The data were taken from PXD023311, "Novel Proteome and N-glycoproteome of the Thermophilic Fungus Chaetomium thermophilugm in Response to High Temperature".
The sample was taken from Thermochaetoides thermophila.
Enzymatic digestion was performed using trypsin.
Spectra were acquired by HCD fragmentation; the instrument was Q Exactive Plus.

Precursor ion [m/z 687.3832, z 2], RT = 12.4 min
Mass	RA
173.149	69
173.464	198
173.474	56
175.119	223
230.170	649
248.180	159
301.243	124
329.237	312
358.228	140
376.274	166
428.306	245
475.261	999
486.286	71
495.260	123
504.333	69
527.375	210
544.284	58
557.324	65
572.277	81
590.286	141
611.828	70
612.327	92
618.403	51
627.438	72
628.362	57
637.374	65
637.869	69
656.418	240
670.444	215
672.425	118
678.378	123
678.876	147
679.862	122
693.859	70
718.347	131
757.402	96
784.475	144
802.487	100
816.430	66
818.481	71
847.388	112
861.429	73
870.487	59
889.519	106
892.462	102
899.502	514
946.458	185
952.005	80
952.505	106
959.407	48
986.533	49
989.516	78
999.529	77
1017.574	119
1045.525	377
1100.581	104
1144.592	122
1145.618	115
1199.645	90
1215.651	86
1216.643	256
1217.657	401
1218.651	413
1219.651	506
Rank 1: [+229.1629]-VVVEQN[+0.9840]SNVR
P(correct): 0.99
Mods: a TMT 6/10/11-plex tag on the N-terminus and deamidation on N6
Monoisotopic mass: 1372.7513 Da
Precursor error: +0.4 ppm
Explained intensity: 50%
Source protein: LEM-like domain-containing protein (CTHT_0059670, G0SET8)
Position in protein: 682-691
Organism: Chaetomium thermophilum
Peak annotations: 175.119 -> y1, 230.170 -> cleaved tag, 301.243 -> a1, 329.237 -> b1, 428.306 -> b2, 475.261 -> y4, 527.375 -> b3, 572.277 -> y5-H2O, 590.286 -> y5, 656.418 -> b4, 678.378 -> precursor-H2O++, 678.876 -> precursor-H2O++ 13C, 718.347 -> y6, 784.475 -> b5, 847.388 -> y7, 899.502 -> b6, 946.458 -> y8, 986.533 -> b7, 1045.525 -> y9, 1100.581 -> b8, 1199.645 -> b9